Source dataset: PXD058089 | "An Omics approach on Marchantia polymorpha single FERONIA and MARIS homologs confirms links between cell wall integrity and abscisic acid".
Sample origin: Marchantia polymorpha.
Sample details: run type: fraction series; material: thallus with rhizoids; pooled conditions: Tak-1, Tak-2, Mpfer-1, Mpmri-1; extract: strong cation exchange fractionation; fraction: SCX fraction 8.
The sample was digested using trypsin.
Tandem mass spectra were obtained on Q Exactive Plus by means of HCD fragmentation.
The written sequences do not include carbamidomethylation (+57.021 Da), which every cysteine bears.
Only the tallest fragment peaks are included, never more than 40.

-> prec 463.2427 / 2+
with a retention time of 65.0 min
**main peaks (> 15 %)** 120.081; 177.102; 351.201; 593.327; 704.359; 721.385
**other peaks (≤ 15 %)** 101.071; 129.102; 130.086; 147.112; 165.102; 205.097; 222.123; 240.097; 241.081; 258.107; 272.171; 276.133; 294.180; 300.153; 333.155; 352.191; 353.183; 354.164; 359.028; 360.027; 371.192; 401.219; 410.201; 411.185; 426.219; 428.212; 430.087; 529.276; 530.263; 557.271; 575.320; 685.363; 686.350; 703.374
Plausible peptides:
#1 GFQELGFK - 99%
PTMs: none
Calculated monoisotopic mass: 924.4705 Da
Precursor mass error: +0.4 ppm
Explained intensity: 90%
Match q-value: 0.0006
Fragment ions:
m/z 177.102: a2
m/z 120.081: immonium F
m/z 704.359: y6-NH3
m/z 721.385: y6
m/z 351.201: y3
m/z 593.327: y5
m/z 205.097: b2
m/z 101.071: immonium Q
m/z 147.112: y1
m/z 352.191: y6-H2O^2
m/z 129.102: y1-H2O
m/z 703.374: y6-H2O
m/z 294.180: y2
m/z 575.320: y5-H2O
m/z 130.086: y1-NH3
m/z 258.107: internal QE
m/z 333.155: b3
m/z 300.153: internal ELG
m/z 428.212: internal QELG
m/z 557.271: b5-H2O
m/z 276.133: internal FQ
m/z 371.192: internal QEL
m/z 240.097: internal QE-H2O
m/z 353.183: internal QEL-H2O
m/z 426.219: y7-NH3^2